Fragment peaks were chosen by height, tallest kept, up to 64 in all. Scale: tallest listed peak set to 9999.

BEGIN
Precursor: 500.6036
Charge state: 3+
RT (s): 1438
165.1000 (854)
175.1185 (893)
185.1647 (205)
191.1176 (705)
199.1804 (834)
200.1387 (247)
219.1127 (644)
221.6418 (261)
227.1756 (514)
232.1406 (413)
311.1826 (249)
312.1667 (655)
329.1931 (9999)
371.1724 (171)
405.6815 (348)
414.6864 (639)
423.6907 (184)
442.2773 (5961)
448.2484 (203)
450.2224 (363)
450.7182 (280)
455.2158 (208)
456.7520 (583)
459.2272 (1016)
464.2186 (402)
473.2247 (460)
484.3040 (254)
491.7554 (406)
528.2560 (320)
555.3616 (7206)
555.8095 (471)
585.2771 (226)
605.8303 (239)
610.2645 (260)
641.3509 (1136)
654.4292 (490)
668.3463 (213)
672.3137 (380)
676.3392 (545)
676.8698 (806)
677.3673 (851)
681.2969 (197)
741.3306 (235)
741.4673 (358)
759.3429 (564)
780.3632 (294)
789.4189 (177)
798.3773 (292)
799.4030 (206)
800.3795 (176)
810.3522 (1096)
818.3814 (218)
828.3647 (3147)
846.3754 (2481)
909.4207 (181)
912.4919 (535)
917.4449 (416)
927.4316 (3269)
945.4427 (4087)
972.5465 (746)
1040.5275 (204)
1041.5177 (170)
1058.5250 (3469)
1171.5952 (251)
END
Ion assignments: y1 +R at 175.1185; y2 +G at 232.1406; y3 +P at 329.1931; y3^2+ at 165.1000; y4 +I at 442.2773; y4^2+ at 221.6418; y5 +I at 555.3616; y6 +V at 654.4292; y7 +S at 741.4673; y10 +GSS at 972.5465; y12^2+ +TH at 605.8303; y13^2+ +A at 641.3509; y14^2+ +A at 676.8698; b2 +FA at 219.1127; b5 +ATH at 528.2560; b6 +G at 585.2771; b7 +S at 672.3137; b8 +S at 759.3429; b9 +S at 846.3754; b9^2+ at 423.6907; b10 +V at 945.4427; b10^2+ at 473.2247; b11 +I at 1058.5250; y3-18 at 311.1826; y3-17 at 312.1667; b8-18 at 741.3306; b8-18^2+ at 371.1724; b9-18 at 828.3647; b9-18^2+ at 414.6864; b10-18 at 927.4316; b10-18^2+ at 464.2186; a2 at 191.1176; a9 at 818.3814; a10 at 917.4449; internal II-28 at 199.1804; internal II at 227.1756; y14^2+ M+1 at 677.3673
Peptide call: FAATHGSSSVIIPGR
Certainty: 99%
Modified residues: none
Calculated monoisotopic mass: 1498.7892 Da
Bonds covered: 13 of 14
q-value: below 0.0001
Measured neutral mass: 1498.789 Da

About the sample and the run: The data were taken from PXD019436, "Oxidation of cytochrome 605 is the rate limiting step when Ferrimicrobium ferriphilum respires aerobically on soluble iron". Derived from Ferrimicrobium acidiphilum DSM 19497. Protease for the digest: trypsin. Spectra from Orbitrap Fusion, fragmentation method HCD.